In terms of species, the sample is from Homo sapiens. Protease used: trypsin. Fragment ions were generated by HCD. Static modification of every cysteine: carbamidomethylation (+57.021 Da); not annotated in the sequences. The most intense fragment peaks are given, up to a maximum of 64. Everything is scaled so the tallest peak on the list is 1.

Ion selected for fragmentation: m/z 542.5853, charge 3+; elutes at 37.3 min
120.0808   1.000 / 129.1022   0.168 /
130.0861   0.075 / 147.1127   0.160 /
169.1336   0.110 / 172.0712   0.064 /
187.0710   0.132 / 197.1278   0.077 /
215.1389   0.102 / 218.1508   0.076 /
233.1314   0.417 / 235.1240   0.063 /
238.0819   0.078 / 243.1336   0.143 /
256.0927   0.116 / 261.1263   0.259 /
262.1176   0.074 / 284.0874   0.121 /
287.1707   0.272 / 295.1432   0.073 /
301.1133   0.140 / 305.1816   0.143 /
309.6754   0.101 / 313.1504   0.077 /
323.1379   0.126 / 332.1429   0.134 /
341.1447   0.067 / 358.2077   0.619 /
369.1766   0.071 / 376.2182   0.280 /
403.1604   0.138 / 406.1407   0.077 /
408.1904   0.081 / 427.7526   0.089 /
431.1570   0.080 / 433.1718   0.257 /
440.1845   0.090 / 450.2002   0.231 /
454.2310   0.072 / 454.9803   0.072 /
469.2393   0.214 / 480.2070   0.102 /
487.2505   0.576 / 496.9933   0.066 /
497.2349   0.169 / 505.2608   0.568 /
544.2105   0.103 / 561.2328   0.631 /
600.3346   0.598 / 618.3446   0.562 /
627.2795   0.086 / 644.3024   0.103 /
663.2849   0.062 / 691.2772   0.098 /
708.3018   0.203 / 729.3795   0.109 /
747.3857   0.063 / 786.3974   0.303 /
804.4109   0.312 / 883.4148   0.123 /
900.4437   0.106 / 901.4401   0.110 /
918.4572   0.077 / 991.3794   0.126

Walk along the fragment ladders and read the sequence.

The precursor, m/z 542.5853 with charge state 3+, has neutral mass 1624.734 Da.

The y series is read from the C-terminus and starts from water plus a proton (19.018):
y1 147.1127: +128.0949 = K
y2 218.1508: +71.0381 = A
y3 305.1816: +87.0308 = S
y4 376.2182: +71.0366 = A
y5 505.2608: +129.0426 = E
y6 618.3446: +113.0838 = L/I
y7 747.3857: +129.0411 = E
y8 804.4109: +57.0252 = G
y9 918.4572: +114.0463 = N
Last y ion to MH+: 707.28 = a gap, not read here

b ions read from the N-terminal end; the starting point is a proton (1.007):
b2 261.1263: +260.1190 = a gap, perhaps L/I + M(+15.99), or P + Y
b4 433.1718: +172.0455 = a gap, perhaps D + G
b5 561.2328: +128.0610 = Q
b6 708.3018: +147.0690 = F

What the steps support is <260.1190><172.0455>QFNGELEASAK; they leave the rest open. L = Leu or Ile.

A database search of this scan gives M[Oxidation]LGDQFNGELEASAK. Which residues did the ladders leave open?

- M[Oxidation]L: calculated 260.119, observed 260.1190
- GD: calculated 172.048, observed 172.0455
Peptide mass: 1624.740 Da (calculated).

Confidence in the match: 0.99
Identified fragments:
immonium F 120.0808
y1-H2O 129.1022
y1-NH3 130.0861
y1 147.1127
NG internal 172.0712
GE internal 187.0710
b2-CH4SO 197.1278
EL-CO internal 215.1389
y2 218.1508
a2 233.1314
EL internal 243.1336
b2 261.1263
FN internal 262.1176
y3-H2O 287.1707
GDQ internal 301.1133
y3 305.1816
y6++ 309.6754
y4-H2O 358.2077
b4-CH4SO 369.1766
y4 376.2182
b4 433.1718
y5-H2O 487.2505
b5-CH4SO 497.2349
y5 505.2608
b5-NH3 544.2105
b5 561.2328
y6-H2O 600.3346
y6 618.3446
b6-CH4SO 644.3024
b6-NH3 691.2772
b6 708.3018
y7-H2O 729.3795
y7 747.3857
y8-H2O 786.3974
y8 804.4109
y9-H2O 900.4437
y9-H2O isotope 901.4401
y9 918.4572
b9-NH3 991.3794